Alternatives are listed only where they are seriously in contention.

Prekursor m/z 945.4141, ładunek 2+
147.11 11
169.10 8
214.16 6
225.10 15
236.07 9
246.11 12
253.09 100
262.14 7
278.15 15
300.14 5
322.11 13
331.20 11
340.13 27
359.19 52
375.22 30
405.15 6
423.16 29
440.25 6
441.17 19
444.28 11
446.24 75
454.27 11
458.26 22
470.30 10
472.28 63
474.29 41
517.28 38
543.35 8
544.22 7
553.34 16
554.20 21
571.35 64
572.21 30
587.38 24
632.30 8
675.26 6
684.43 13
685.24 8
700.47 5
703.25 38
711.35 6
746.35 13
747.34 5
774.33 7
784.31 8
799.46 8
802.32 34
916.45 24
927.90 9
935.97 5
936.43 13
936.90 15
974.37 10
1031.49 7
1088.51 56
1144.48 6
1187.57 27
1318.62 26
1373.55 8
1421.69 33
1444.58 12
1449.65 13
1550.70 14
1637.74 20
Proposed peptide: DHSTMMVGDGINDAPAMK
Probability: 99%
Could also be: none found
PTMs: none
Chemical formula: C76H124N22O28S3
Theoretical neutral mass: 1888.8118 Da
Matched intensity: 61%
Cleavages seen: 14 of 17
Protein: P-type Zn(2+) transporter (GPY51_18975, A0A6L9JVT8)
Location: 647-664
Taxon: Photorhabdus laumondii
Stretches of unproven order: D1-H2, G10-I11, P15-A16
Peak identities: y1 = 147.11, internal-AP = 169.10, a2 = 225.10, b2 = 253.09, y2 = 278.15, internal-PAM = 300.14, b3-H2O = 322.11, b3 = 340.13, b4-H2O = 423.16, b4 = 441.17, y4 = 446.24, y5 = 517.28, a5 = 544.22, b5-H2O = 554.20, b5 = 572.21, y6 = 632.30, a6 = 675.26, b6-H2O = 685.24, b6 = 703.25, y7 = 746.35, y7 iso1 = 747.34, a7 = 774.33, b7-H2O = 784.31, b7 = 802.32, y9 = 916.45, precursor-NH3^2+ = 936.90, b9 = 974.37, y10 = 1031.49, y11 = 1088.51, b11 = 1144.48, y12 = 1187.57, y13 = 1318.62, b13 = 1373.55, b14 = 1444.58, y14 = 1449.65, y15 = 1550.70, y16 = 1637.74

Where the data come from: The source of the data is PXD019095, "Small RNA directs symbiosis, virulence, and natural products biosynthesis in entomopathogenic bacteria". This sample is of Photorhabdus laumondii origin. Digestion was done with trypsin. Analysis was carried out on Q Exactive.